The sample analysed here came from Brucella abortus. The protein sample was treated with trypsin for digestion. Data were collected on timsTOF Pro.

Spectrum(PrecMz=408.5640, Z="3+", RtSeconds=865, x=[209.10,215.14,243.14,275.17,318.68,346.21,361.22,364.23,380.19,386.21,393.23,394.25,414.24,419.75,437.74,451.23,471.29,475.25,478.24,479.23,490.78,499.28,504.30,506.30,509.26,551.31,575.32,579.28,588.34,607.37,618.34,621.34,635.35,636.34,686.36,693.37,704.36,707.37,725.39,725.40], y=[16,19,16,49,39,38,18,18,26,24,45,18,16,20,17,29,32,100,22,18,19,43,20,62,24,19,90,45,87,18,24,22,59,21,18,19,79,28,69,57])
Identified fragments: 215.14 int. LE-CO, 243.14 int. LE, 275.17 y3, 318.68 b6^2, 346.21 y4, 364.23 int. LHL, 386.21 b4, 393.23 int. AALH, 419.75 y8^2, 451.23 int. HLEA, 471.29 a5, 475.25 y5, 490.78 y10^2, 499.28 b5, 588.34 y6, 618.34 b6-H2O, 636.34 b6, 707.37 y7-H2O, 725.39 y7
Candidate peptides:
#1 DKAALHLEAGAK (secure, 99%)
Chemical formula: C53H90N16O17; Cleavages seen: 7 of 11; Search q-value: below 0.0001; Taxon: Brucella abortus; Neutral mass: 1222.670 Da; Residues the ladder does not order: D1-K2, G10-K12